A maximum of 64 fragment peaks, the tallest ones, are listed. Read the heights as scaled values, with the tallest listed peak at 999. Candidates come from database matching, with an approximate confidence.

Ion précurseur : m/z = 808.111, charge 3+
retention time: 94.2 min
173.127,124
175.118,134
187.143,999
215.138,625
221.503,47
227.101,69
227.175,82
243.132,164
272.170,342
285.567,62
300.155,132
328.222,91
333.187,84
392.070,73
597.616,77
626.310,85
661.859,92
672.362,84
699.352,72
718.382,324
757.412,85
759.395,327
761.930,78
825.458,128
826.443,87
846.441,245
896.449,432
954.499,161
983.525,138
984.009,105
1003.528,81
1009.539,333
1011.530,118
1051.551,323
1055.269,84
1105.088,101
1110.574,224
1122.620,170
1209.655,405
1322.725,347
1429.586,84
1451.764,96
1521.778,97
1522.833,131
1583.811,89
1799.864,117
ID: TLLEGSGLESILSIIHSSLAEPR, confident
Elemental formula: C106H180N28O36 | Theoretical neutral mass: 2421.3115 Da | Matched intensity: 63% | Bonds covered: 14 of 22 | Residues the ladder does not order: T1-L2, G5-L8, S10-I11, S18-E21
Peaks accounted for: 187.143 is a2, 215.138 is b2, 896.449 is y8, 1209.655 is y11, 1322.725 is y12, 272.170 is y2, 1009.539 is y9, 759.395 is y7, 1122.620 is y10, 243.132 is internal LE, 983.525 is y19++, 175.118 is y1, 300.155 is internal LEG, 1522.833 is y14, 661.859 is y12++, 328.222 is b3, 826.443 is y15++, 672.362 is y6, 227.175 is internal LL, 761.930 is y14++, 227.101 is internal EP

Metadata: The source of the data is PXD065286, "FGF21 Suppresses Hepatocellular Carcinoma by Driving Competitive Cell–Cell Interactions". Sample from Canis lupus familiaris. Conditions of this sample: strain: MDCK; material: cells; genotype: FLAG-tagged ASK1 stable expression with tetracycline-inducible Scrib shRNA; extract: biotin switch, anti-FLAG immunoprecipitation of ASK1, trypsin digest. For digestion, trypsin was used. The mass spectrometer was Q Exactive.